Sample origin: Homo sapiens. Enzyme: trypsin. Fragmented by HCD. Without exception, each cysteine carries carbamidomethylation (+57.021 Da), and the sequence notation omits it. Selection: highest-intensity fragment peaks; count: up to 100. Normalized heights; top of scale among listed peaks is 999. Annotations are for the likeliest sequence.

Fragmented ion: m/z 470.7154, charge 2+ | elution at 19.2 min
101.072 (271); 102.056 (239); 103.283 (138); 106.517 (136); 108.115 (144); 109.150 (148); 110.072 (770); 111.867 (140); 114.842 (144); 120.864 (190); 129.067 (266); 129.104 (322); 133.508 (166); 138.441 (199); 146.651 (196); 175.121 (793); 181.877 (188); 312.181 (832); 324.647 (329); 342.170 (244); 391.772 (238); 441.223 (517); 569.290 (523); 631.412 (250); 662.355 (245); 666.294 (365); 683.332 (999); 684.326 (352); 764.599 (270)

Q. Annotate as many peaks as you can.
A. 175.121 y1; 312.181 y2; 441.223 y3; 569.290 y4; 683.332 y5; 342.170 y5++; 129.067 b2; 666.294 y5-NH3; 101.072 a2; 102.056 imm. E; 110.072 imm. H

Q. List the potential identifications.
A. AGENQEHR (confidence 99%)

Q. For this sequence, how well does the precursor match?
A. m/z (calc) = 470.7152; error = +0.4 ppm.

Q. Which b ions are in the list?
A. b2.

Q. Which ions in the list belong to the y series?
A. y1, y2, y3, y4 and y5.